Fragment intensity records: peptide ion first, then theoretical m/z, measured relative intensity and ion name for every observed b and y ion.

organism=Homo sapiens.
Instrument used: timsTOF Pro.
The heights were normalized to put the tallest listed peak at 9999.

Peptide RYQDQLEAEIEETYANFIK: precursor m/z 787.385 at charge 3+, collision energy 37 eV
[260.197,3427] (y2),[346.162,7616] (b5++),[402.704,6191] (b6++),[448.230,3142] (b3),[467.225,6664] (b7++),[502.743,4475] (b8++),[521.308,6664] (y4),[563.257,5522] (b4),[567.265,9330] (b9++),[592.345,9999] (y5)
[614.316,5903] (y10++),[623.807,9428] (b10++),[688.328,8857] (b11++),[691.316,6474] (b5),[752.849,3808] (b12++),[755.409,5141] (y6),[804.400,9047] (b6),[856.456,5712] (y7),[884.905,4570] (b14++),[933.442,1333] (b7)
[985.499,5331] (y8),[1004.480,4284] (b8),[1114.542,6381] (y9),[1133.522,4855] (b9),[1227.626,2095] (y10),[1246.606,5712] (b10),[1356.668,2475] (y11),[1375.649,4094] (b11)

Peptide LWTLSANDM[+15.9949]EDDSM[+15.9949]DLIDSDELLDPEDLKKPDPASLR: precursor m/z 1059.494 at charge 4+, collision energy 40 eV
[288.203,6093] (y2),[401.218,5629] (b3),[514.302,9999] (b4),[543.325,8388] (y5),[658.352,2413] (y6),[672.372,3332] (b6),[733.404,7817] (y13++),[755.405,5170] (y7),[786.414,5058] (b7),[790.918,7699] (y14++)
[904.002,1379] (y16++),[968.523,5170] (y17++),[1048.477,2644] (b9),[1069.552,7470] (y19++),[1127.066,2873] (y20++),[1177.519,5746] (b10),[1183.608,5400] (y21++),[1494.605,7123] (b13)

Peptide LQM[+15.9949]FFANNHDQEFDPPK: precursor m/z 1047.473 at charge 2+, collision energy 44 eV
[341.218,8427] (y3),[456.245,9999] (y4),[732.356,3999] (y6),[1119.504,5571] (b9),[1226.544,7572] (y10),[1340.587,5141] (y11)

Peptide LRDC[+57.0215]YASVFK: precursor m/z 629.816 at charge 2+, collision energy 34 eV
[294.181,9999] (y2),[385.219,4184] (b3),[393.250,6225] (y3),[480.282,4794] (y4),[545.250,2959] (b4),[551.319,1276] (y5),[708.313,2654] (b5),[779.350,2092] (b6),[866.383,5917] (b7),[874.413,663] (y7)
[965.451,6122] (b8),[989.440,2805] (y8),[1112.519,3469] (b9)

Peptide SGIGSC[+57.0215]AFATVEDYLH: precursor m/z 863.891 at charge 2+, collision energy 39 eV
[258.145,9228] (b3),[269.161,5825] (y2),[315.166,9999] (b4),[402.198,9667] (b5),[432.224,5493] (y3),[547.251,7470] (y4),[562.229,2636] (b6),[633.266,6811] (b7),[676.294,6811] (y5),[775.362,4284] (y6)
[780.334,1208] (b8),[851.372,7470] (b9),[876.410,9560] (y7),[947.447,6264] (y8),[1094.515,5165] (y9),[1165.552,7363] (y10),[1295.557,1318] (b13),[1325.583,5825] (y11),[1469.637,6371] (y13)

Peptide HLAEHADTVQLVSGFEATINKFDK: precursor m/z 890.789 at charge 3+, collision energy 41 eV
[251.150,1359] (b2),[387.680,3269] (b7++),[409.208,388] (y3),[438.204,4304] (b8++),[451.230,809] (b4),[487.738,2007] (b9++),[537.303,1423] (y4),[551.767,6279] (b10++),[588.289,1391] (b5),[606.817,2265] (y10++)
[608.309,9999] (b11++),[635.327,1748] (y11++),[651.346,2330] (y5),[657.844,2622] (b12++),[659.326,1877] (b6),[678.843,3850] (y12++),[701.360,1780] (b13++),[728.378,1974] (y13++),[729.870,2654] (b14++),[764.430,388] (y6)
[774.353,809] (b7),[803.405,2136] (b15++),[865.478,745] (y7),[867.926,2751] (b16++),[875.401,421] (b8),[903.444,1586] (b17++),[936.515,1780] (y8),[949.007,1359] (y17++),[974.469,1586] (b9),[1006.520,1003] (y18++)
[1065.557,1780] (y9),[1067.532,1359] (b20++),[1205.114,2136] (b22++),[1210.608,1715] (y22++),[1212.626,679] (y10),[1215.612,1423] (b11),[1267.150,1197] (y23++),[1269.647,712] (y11),[1356.679,356] (y12),[1568.832,323] (y14)

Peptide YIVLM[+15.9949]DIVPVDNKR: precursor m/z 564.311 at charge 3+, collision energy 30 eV
[303.214,5820] (y2),[316.180,2986] (y5++),[364.706,5820] (y6++),[376.223,6269] (b3),[417.257,1865] (y3),[489.307,5151] (b4),[532.284,4253] (y4),[631.352,3879] (y5),[636.343,2685] (b5),[658.356,3581] (y11++)
[707.890,5746] (y12++),[728.405,9999] (y6),[751.370,1865] (b6),[827.473,821] (y7),[940.557,2986] (y8),[1055.584,1791] (y9)